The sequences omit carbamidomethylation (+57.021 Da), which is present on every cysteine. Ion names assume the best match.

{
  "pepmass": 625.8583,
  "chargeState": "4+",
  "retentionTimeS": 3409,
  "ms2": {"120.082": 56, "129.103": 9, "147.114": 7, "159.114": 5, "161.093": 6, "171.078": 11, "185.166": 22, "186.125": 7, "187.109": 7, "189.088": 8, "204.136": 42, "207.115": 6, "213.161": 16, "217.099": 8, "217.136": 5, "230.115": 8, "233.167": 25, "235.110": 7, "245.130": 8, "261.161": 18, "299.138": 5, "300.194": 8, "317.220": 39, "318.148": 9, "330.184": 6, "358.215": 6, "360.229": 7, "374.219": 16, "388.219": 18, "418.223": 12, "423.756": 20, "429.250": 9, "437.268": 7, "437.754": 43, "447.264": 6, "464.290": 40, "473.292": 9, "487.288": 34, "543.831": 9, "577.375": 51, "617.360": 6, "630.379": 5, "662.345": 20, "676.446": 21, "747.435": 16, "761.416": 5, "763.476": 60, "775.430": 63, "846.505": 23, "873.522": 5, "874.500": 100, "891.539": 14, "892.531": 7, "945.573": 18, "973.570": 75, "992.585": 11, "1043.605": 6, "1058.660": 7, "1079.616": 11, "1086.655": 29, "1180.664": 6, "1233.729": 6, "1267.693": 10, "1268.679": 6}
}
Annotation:
120.082 → immonium F
129.103 → y1-H2O+
147.114 → y1+
159.114 → y3++
161.093 → internal-ST-CO
171.078 → internal-ST-H2O
185.166 → internal-LV-CO
186.125 → y2-H2O+
187.109 → y2-NH3+
189.088 → internal-ST
204.136 → y2+
207.115 → internal-FS-CO
213.161 → internal-LV
217.099 → internal-FS-H2O
217.136 → internal-PF-CO
230.115 → internal-TQ
233.167 → internal-FL-CO
235.110 → internal-FS
245.130 → internal-PF
261.161 → internal-FL
300.194 → y3-NH3+
317.220 → y3+
358.215 → internal-PFL
360.229 → internal-FLV
388.219 → b6++
418.223 → b3+
437.268 → y8-H2O++
437.754 → b7++
447.264 → y4-NH3+
464.290 → y4+
487.288 → b8++
543.831 → b9++
577.375 → y5+
617.360 → b10++
662.345 → b5+
676.446 → y6+
747.435 → a6+
763.476 → y7+
775.430 → b6+
846.505 → a7+
873.522 → y8-H2O+
874.500 → b7+
891.539 → y8+
945.573 → a8+
973.570 → b8+
992.585 → y9+
1058.660 → a9+
1079.616 → y10+
1086.655 → b9+
1180.664 → y11+
1233.729 → b10+
1267.693 → y12+
Potential peptides: {"FNRPFLVVIFSTSTQSVLFLGK": "99%"}
Molecular formula: C120H186N28O30
Calculated monoisotopic mass: 2499.3890 Da
Cleavages seen: 18 of 21
Protein's organism: Homo sapiens
Residues whose order the peaks leave open: F1-R3, P4-F5

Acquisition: The biological source of the sample is Homo sapiens. Digestion: trypsin. Fragmentation: HCD.